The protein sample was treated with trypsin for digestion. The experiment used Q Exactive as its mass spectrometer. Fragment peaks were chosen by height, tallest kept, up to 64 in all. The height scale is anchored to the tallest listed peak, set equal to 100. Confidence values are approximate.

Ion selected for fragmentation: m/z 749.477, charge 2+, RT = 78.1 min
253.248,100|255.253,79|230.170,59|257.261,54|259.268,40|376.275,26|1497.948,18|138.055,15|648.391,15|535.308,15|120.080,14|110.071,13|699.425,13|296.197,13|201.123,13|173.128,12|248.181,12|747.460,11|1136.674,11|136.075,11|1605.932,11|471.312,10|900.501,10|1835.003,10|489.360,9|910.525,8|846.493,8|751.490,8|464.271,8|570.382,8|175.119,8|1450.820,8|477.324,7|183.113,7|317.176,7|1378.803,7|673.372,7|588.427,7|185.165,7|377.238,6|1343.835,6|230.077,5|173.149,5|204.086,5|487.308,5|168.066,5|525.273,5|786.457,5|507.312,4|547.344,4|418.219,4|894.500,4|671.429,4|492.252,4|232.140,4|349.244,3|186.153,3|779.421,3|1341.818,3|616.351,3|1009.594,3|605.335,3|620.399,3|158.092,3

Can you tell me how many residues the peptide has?
It has 9 residues.

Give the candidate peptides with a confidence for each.
(tmt)-FSAIVYVLK(tmt) - 99%

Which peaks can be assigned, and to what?
376.28 (y1); 489.36 (y2); 588.43 (y3); 751.49 (y4); 377.24 (b1); 464.27 (b2); 535.31 (b3); 648.39 (b4); 747.46 (b5); 910.53 (b6); 1009.59 (b7); 349.24 (a1); 507.31 (a3); 620.40 (a4); 1497.95 (precursor); 120.08 (imm. F); 136.08 (imm. Y); 230.17 (tag ion)

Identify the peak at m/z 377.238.
It is b1 at m/z 377.238: the first residue (F), charge 1+.

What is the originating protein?
Elongation factor Tu, chloroplastic (tufA, O24310, Pisum sativum), residues 394 to 402; number of other genes with the same peptide: 1.

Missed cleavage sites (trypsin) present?
Zero.